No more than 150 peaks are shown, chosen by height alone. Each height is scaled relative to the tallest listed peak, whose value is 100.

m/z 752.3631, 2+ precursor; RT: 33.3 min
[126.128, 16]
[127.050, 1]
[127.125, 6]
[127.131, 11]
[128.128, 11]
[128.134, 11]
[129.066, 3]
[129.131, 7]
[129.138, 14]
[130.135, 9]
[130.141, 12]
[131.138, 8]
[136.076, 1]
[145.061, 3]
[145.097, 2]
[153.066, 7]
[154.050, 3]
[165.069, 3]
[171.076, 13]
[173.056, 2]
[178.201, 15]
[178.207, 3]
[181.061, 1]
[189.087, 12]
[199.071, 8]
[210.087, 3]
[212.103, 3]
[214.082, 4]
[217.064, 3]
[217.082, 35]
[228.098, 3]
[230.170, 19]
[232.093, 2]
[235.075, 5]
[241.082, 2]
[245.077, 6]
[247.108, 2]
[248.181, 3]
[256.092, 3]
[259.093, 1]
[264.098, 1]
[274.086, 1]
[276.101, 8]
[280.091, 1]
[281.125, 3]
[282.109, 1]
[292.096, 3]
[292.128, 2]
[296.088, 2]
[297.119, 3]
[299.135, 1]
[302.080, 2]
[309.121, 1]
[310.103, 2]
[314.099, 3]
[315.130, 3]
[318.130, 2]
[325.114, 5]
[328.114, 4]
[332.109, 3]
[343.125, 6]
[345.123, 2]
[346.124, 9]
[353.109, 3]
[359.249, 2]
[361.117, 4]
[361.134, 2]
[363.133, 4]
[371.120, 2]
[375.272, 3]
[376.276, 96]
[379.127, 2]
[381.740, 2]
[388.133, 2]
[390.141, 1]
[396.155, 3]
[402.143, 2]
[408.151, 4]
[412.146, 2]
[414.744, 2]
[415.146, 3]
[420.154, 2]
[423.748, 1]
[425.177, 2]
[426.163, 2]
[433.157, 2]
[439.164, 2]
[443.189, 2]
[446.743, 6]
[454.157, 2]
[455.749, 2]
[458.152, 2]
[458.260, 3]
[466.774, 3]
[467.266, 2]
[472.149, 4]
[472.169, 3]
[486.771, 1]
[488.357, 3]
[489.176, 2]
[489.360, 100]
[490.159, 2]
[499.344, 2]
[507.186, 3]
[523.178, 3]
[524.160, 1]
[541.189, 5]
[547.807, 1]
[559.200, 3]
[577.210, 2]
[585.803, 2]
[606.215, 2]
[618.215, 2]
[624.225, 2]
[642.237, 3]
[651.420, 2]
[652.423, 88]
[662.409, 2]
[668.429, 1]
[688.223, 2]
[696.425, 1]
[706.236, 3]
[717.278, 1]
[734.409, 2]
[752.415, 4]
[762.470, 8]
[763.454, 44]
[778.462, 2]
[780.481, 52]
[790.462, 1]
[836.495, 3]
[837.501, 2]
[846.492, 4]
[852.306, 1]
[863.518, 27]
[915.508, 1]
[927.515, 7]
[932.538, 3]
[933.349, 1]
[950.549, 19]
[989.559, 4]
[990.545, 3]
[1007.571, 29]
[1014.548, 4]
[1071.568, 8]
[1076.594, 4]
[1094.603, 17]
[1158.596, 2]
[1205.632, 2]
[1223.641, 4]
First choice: TDESGSM(ox)QYLK(tmt) (prob. 99%)
PTMs: oxidation on M7 and a TMT 6/10/11-plex tag on K11; Cleavages seen: 9 of 10; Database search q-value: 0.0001; Organism: Mus musculus; Precursor neutral mass: 1502.712 Da; Residues the ladder does not order: T1-D2
Fragment annotation:
376.28,y1
489.36,y2
652.42,y3
780.48,y4
927.52,y5
1014.55,y6
1071.57,y7
1158.60,y8
217.08,b2
346.12,b3
433.16,b4
577.21,b6
852.31,b8
359.25,y1-NH3
762.47,y4-H2O
763.45,y4-NH3
863.52,y5-CH4SO
455.75,y5-NH3²⁺
950.55,y6-CH4SO
1007.57,y7-CH4SO
1094.60,y8-CH4SO
1223.64,y9-CH4SO
199.07,b2-H2O
328.11,b3-H2O
415.15,b4-H2O
472.17,b5-H2O
559.20,b6-H2O
706.24,b7-H2O
189.09,a2
318.13,a3
127.05,int. SG-H2O
145.06,int. SG
214.08,int. SGS-H2O
217.06,int. SM(ox)-H2O
232.09,int. SGS
235.08,int. SM(ox)
245.08,int. DE
274.09,int. GSM(ox)-H2O
276.10,int. M(ox)Q
292.10,int. GSM(ox)
292.13,int. QY
314.10,int. DES-H2O
332.11,int. DES
345.12,int. SM(ox)Q-H2O
361.13,int. ESGS
363.13,int. SM(ox)Q
379.13,int. SGSM(ox)
420.15,int. GSM(ox)Q
439.16,int. M(ox)QY
136.08,Y immonium
230.17,tag ion
126.13,reporter ion
127.13,reporter ion
127.13,reporter ion
128.13,reporter ion
128.13,reporter ion
129.13,reporter ion
129.14,reporter ion
130.14,reporter ion
130.14,reporter ion
131.14,reporter ion

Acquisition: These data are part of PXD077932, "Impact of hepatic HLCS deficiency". Sample source (organism): Mus musculus. Sample details: run type: fraction series; material: liver; genotype: Hlcs floxed; time: 24 h fasted; tmt mix: eGFP-injected control and iCre-injected Hlcs liver knockout; fraction: 6. Protease used: trypsin. The measurements used Orbitrap Fusion Lumos as the mass spectrometer and HCD for fragmentation.